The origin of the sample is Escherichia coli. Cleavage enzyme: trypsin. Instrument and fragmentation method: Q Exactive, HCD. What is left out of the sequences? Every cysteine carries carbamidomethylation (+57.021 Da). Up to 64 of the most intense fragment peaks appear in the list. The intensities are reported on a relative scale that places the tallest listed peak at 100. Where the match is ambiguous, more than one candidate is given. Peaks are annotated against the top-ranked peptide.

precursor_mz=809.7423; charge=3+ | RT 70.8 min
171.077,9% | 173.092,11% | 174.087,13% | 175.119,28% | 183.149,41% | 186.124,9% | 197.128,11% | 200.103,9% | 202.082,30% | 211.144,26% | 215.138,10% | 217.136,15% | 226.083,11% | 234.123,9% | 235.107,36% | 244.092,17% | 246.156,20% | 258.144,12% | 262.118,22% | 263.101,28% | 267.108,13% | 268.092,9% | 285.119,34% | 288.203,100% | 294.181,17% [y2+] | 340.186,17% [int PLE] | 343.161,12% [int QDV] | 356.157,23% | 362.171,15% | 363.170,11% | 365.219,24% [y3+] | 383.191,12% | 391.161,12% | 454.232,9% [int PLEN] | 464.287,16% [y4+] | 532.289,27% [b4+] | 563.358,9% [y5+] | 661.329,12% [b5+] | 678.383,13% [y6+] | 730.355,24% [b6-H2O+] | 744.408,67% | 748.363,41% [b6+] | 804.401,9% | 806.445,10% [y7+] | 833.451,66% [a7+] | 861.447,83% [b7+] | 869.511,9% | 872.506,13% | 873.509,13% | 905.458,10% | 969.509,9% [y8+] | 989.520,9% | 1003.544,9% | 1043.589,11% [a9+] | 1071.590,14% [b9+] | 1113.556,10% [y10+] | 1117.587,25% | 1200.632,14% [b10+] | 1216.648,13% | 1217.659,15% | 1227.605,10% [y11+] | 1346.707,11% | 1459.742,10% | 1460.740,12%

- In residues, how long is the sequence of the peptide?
  Residues: 21.

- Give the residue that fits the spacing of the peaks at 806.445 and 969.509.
  Gap: 163.064 | Match: tyrosine (Y) | Residue mass: 163.063

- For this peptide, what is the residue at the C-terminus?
  That is lysine (K).

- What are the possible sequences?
  RFLDESLPLENGSYQDVVAFK
Estimated probability: 0.99
Alternative assignments: n/a

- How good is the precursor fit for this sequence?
  Computed m/z 809.7445, giving -2.8 ppm error.

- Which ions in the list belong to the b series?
  b4, b5, b6, b7, b9 and b10.